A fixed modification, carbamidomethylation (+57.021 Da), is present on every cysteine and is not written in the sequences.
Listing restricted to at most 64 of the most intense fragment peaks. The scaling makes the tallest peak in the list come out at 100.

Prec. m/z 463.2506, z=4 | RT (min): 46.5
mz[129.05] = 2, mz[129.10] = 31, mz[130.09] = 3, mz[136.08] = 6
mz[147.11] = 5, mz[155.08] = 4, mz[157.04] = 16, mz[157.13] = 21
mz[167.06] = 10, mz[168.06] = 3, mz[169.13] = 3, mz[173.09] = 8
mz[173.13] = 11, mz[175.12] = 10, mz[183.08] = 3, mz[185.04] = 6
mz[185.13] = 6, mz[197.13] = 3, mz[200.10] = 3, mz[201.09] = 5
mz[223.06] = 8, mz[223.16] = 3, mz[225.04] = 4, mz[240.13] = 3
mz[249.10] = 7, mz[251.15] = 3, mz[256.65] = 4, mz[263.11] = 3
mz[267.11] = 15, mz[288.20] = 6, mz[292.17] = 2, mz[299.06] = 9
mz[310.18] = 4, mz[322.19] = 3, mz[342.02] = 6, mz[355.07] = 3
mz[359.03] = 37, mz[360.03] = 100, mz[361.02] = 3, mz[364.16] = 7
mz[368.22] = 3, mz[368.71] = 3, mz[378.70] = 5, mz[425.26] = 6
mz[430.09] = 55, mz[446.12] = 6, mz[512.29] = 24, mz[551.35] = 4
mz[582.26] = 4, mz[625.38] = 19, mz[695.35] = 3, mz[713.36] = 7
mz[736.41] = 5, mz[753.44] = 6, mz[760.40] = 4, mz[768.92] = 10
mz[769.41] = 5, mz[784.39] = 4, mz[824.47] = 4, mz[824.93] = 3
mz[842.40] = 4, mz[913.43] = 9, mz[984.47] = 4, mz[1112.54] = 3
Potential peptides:
1. LAEGQRELEAQLSHLR: 0.99
Modifications: none
Calculated monoisotopic mass: 1848.9806 Da
Mass error: -3.9 ppm
Protein match: Ras-related protein Rab-44 (RAB44, Q7Z6P3)
Position in protein: 270-285
Precursor neutral mass: 1848.973 Da
Stretches of unproven order: L1-A2, G4-E7, L8-E9
Annotation: y4 at 512.29; a2 at 157.13; y5 at 625.38; y13++ at 768.92; y1 at 175.12; y6 at 753.44; y3 at 425.26; b2 at 185.13; y2 at 288.20; y6-NH3 at 736.41; y7 at 824.47; y13-NH3++ at 760.40; b7 at 784.39; y4++ at 256.65; y14-NH3++ at 824.93; y6-NH3++ at 368.71; y6-H2O++ at 368.22

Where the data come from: Taxon: Homo sapiens. Leukocyte subsets isolated from blood by positive magnetic enrichment of CD14, CD4, CD8, CD19 and CD56; quantitative proteome analysis by LC-MS/MS on a Q Exactive. Protease for the digest: trypsin. The technique used to fragment the peptides was HCD.